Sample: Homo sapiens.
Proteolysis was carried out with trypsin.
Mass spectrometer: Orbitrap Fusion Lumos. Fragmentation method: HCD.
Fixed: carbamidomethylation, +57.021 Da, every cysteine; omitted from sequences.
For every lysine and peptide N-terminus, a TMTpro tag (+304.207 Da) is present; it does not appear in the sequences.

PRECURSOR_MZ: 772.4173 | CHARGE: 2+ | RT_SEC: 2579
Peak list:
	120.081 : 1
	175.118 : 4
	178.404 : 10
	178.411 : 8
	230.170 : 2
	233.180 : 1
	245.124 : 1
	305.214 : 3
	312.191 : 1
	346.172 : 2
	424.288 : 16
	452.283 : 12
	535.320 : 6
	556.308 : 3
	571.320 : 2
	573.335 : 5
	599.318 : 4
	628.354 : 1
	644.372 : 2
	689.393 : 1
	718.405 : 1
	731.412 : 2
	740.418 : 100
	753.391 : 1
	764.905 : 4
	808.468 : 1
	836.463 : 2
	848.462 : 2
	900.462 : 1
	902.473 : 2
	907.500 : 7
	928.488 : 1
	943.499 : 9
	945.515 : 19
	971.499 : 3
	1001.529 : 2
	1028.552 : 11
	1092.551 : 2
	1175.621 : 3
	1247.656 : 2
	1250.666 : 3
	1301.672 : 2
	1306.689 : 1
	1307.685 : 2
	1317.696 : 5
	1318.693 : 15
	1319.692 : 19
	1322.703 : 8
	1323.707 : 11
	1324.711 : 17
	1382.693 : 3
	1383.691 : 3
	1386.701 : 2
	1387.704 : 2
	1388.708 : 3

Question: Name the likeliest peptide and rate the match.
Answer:
- FM(+15.99)PGFAPLTSR (99%)

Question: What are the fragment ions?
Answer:
- Imm-F, 120.081
- y1+, 175.118
- y2-NH3+, 245.124
- whole tag, 305.214
- int(PLT), 312.191
- y3-NH3+, 346.172
- a1+, 424.288
- b1+, 452.283
- b2-CH4SO+, 535.320
- y5-NH3+, 556.308
- a2+, 571.320
- y5+, 573.335
- b2+, 599.318
- y6+, 644.372
- b4-CH4SO+, 689.393
- precursor-CH4SO++, 740.418
- b4+, 753.391
- b5-CH4SO+, 836.463
- y8+, 848.462
- b5+, 900.462
- b6-CH4SO+, 907.500
- y9-NH3+, 928.488
- a6+, 943.499
- y9+, 945.515
- b6+, 971.499
- y10-CH4SO+, 1028.552
- y10+, 1092.551